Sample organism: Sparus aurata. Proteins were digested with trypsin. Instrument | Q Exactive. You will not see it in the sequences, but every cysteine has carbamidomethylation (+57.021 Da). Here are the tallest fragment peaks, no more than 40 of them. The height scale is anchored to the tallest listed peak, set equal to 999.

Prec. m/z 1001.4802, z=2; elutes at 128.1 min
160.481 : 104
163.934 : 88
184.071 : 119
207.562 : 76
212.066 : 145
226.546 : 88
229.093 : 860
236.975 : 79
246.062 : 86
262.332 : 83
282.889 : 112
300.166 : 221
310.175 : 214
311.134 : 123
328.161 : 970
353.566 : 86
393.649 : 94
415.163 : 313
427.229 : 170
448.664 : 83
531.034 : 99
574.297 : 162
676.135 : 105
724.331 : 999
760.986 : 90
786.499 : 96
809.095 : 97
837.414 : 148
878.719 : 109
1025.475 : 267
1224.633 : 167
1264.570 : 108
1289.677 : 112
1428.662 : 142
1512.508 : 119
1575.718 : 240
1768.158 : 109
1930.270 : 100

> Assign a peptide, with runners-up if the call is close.
NNVVFFQQGMLPAMDYK
Reliability: 99%

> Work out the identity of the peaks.
310.175: y2 | 724.331: y6 | 837.414: y7 | 1025.475: y9 | 1428.662: y12 | 1575.718: y13 | 229.093: b2 | 328.161: b3 | 427.229: b4 | 574.297: b5 | 1264.570: y11-NH3 | 212.066: b2-NH3 | 311.134: b3-NH3 | 300.166: a3 | 415.163: int(PAMD)